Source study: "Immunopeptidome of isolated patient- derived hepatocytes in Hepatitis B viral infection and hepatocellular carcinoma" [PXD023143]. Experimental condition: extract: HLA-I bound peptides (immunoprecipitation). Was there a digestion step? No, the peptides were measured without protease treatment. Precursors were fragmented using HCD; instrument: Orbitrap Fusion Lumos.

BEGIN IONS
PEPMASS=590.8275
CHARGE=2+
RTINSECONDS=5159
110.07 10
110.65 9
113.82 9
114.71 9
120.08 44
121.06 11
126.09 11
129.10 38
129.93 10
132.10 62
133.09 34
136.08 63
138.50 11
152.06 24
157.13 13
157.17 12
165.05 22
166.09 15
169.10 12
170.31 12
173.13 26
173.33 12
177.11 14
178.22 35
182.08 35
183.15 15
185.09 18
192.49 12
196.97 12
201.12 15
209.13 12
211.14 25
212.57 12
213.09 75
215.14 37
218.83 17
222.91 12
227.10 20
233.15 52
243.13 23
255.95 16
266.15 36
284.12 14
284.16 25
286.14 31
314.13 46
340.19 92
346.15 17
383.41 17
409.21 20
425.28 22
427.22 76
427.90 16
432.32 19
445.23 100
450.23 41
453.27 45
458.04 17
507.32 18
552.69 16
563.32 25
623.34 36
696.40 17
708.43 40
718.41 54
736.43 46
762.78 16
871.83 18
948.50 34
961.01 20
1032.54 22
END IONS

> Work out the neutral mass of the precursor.
The calculation (m/z − 1.00728) × 2 returns 1179.640 Da.

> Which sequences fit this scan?
LPELPSVPDTL (confidence 99%)

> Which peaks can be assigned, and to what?
445.23	y4
340.19	b3
427.22	y4-H2O
132.10	y1
718.41	b7-H2O
233.15	y2
314.13	PDT internal
736.43	b7
453.27	b4
708.43	a7
215.14	y2-H2O
623.34	PELPSV internal
266.15	PSV-H2O internal
948.50	b9
284.16	PSV internal
211.14	b2
425.28	a4
183.15	a2

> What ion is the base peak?
The ion at m/z 445.23 is y4, corresponding to the last 4 residues (PDTL), charge 1+.

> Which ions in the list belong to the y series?
y1, y2 and y4.

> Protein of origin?
IST1 homolog (IST1, P53990), residues 323 to 333.